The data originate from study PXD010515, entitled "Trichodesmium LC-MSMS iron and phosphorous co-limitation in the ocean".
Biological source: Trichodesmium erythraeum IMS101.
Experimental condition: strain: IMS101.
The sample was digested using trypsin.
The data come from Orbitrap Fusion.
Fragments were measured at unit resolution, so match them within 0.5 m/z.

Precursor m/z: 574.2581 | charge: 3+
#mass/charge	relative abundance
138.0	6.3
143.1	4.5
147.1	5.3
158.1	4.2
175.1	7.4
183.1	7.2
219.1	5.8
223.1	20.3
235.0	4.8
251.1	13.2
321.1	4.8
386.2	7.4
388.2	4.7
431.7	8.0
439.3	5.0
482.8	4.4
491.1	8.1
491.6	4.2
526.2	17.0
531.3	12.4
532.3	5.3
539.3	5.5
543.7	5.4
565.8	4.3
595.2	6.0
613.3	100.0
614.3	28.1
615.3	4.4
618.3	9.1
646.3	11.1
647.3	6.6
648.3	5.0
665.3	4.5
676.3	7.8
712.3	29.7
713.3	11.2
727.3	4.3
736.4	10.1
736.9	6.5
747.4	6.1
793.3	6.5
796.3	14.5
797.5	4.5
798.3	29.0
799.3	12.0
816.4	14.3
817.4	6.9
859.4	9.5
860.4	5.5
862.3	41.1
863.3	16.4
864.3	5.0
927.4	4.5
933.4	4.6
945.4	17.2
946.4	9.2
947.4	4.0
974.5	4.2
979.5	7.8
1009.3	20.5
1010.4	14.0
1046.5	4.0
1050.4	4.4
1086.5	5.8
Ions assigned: 175.1 y1 +R, 439.3 y3 +TY, 526.2 y4 +S, 613.3 y5 +S, 712.3 y6 +V, 859.4 y7 +F, 974.5 y8 +D, 219.1 b2 +AM(ox), 618.3 b5 +RQD, 747.4 b6 +E, 862.3 b7 +D, 431.7 b7^2, 1009.3 b8 +F, 158.1 y1-17, 321.1 y2-17, 595.2 y5-18, 1086.5 y9-17, 816.4 y13-18^2, 614.3 y5+i, 713.3 y6+i, 860.4 y7+i, 863.3 b7+i, 1010.4 b8+i
Assignment: AM(ox)RQDEDFVSSTYR (secure)
Mods: oxidation on M2 | Chemical formula: C71H109N21O27S | Monoisotopic mass: 1719.7522 Da | Error: +0.1 ppm | Matched intensity: 54% | From protein: Pyruvate dehydrogenase E1 component subunit alpha (pdhA, Q10UV4) | Residues: 68-81 | Taxon: Trichodesmium erythraeum | Precursor neutral mass: 1719.752 Da | Residues the ladder does not order: A1-M2, R3-D5, T12-Y13